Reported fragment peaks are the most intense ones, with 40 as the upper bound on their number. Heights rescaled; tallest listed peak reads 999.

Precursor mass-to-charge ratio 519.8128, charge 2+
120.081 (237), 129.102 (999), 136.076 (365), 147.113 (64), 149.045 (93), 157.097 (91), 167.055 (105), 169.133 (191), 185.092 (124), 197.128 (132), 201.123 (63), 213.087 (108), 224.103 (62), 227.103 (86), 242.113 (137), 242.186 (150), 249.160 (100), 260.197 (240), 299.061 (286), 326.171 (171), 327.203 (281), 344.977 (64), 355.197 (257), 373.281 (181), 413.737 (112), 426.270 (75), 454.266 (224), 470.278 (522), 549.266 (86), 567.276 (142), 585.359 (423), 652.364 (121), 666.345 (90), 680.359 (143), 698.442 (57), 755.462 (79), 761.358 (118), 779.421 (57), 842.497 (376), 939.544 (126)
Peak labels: y2 +KL at 260.197, y3 +L at 373.281, y5 +PD at 585.359, y6 +L at 698.442, y7 +G at 755.462, y8 +S at 842.497, y9 +P at 939.544, y9++ at 470.278, b2 +VP at 197.128, b5 +SGL at 454.266, b7 +PD at 666.345, b8 +L at 779.421, y2-H2O at 242.186, a2 at 169.133, a5 at 426.270, internal PSG-H2O at 224.103, internal PSG at 242.113, internal LPD at 326.171, internal PSGL at 355.197, internal PSGLPD at 567.276
Sequences that fit: {"VPSGLPDLKL": "almost certain"}
Modified residues: none
Molecular formula: C48H83N11O14
Calculated monoisotopic mass: 1037.6121 Da
Precursor mass error: -1.0 ppm
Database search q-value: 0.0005
Peptide ends: one end was not made by the enzyme
Residues whose order the peaks leave open: P6-D7, K9-L10

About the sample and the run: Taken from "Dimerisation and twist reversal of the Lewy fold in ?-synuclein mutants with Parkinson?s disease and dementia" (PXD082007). The sample comes from Homo sapiens. Sample details: material: brain; extract: sarkosyl-insoluble fraction; clinical group: Parkinson's disease; method: label-free LC-MS/MS, Q Exactive Plus. The proteins were cleaved with trypsin. Fragmented using HCD.